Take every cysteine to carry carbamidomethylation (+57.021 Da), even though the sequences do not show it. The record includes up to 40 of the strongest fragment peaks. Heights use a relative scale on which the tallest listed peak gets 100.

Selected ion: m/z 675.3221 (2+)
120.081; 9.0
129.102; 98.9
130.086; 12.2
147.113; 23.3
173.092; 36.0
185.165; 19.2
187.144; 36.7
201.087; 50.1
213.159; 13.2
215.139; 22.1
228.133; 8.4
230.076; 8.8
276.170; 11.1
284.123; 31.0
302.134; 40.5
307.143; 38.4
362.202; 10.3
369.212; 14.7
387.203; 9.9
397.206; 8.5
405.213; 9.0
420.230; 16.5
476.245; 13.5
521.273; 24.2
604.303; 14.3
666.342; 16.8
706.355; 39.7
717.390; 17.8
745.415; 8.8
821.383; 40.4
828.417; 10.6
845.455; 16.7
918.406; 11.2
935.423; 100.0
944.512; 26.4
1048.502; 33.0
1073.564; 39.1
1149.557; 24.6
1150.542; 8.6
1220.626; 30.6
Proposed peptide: AETLNDGQTLCK (prob. 99%)
PTMs: only the fixed ones | Elemental formula: C54H92N16O22S | Calculated mass: 1348.6293 Da | Mass error: +0.3 ppm | Cleavages seen: 9 of 11 | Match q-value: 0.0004 | Measured neutral mass: 1348.630 Da | Specificity: one end was not made by the enzyme | Order not shown by the fragments: A1-E2, G7-Q8
Peak assignments: {"y1-H2O": 129.102, "y1-NH3": 130.086, "y1": 147.113, "a2": 173.092, "int(TL-CO)": 187.144, "b2": 201.087, "int(TL)": 215.139, "int(LN)": 228.133, "int(ND)": 230.076, "b3-H2O": 284.123, "b3": 302.134, "y2": 307.143, "b4-H2O": 397.206, "y3": 420.230, "y4": 521.273, "y6": 706.355, "y7": 821.383, "y8-NH3": 918.406, "y8": 935.423, "y9": 1048.502, "y10": 1149.557}

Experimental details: The digest was prepared with trypsin. Precursor fragmentation: HCD.